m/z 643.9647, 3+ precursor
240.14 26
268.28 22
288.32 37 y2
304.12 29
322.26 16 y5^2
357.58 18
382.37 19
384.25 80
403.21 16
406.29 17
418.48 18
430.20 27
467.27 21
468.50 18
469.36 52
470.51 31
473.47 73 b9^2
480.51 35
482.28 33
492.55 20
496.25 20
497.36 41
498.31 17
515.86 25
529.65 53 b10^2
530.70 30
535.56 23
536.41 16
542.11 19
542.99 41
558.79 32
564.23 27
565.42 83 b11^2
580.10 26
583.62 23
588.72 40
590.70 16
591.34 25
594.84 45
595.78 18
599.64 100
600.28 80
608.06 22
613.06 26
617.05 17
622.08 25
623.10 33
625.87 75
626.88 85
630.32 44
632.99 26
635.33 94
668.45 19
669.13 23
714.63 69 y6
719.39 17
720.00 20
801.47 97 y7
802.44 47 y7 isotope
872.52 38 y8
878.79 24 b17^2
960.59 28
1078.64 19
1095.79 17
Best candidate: M(ox)HGGAQAEM(ox)IASAPEEIR - almost certain, 99%
Molecular formula: C78H128N24O29S2
Calculated monoisotopic mass: 1928.8720 Da
Error: +0.1 ppm
Intensity explained: 24%
Cleavages seen: 7 of 17
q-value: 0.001
Observed mass: 1928.872 Da
Order taken from the database: M1-M9, P14-E16

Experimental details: The digesting enzyme was trypsin. These are CID spectra. Fragment tolerance: 0.5 m/z.